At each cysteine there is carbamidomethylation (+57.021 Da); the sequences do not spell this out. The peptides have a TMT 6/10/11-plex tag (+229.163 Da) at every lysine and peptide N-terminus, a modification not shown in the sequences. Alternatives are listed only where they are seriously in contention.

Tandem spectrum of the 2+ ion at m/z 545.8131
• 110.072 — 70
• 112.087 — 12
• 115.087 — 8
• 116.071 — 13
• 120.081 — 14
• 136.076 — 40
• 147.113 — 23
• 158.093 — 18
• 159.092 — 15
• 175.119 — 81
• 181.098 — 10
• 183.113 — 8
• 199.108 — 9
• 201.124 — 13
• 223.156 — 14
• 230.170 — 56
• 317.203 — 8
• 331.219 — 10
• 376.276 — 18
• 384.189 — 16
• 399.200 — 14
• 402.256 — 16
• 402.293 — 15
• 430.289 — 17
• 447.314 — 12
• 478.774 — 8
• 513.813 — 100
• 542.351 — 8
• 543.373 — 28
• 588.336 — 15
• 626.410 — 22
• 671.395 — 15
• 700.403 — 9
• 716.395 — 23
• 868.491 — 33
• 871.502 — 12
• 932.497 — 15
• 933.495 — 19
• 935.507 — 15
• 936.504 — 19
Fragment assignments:
mz,ion
112.087,immonium R-NH3
158.093,y1-NH3
159.092,immonium W
175.119,y1
230.170,cleaved tag
331.219,b1
402.256,b2
588.336,b3
716.395,b4
Candidates:
#1 TAWQVTR (prob. 0.99)
Mods: only the fixed ones
Formula: C46[13C]4H80N13[15N]O13
Precursor mass error: -1.6 ppm
Matched intensity: 28%
Observed mass: 1089.612 Da
Residues whose order the peaks leave open: V5-T6

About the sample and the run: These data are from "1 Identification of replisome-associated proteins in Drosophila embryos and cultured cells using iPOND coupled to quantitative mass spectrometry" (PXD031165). Biological source: Drosophila melanogaster. Conditions of this sample: extract: iPOND streptavidin pull-down of EdU-labelled nascent chromatin; multiplexed conditions: EdU pulse and thymidine chase replicates. Peptides were generated by digestion with trypsin. The fragments were produced by HCD.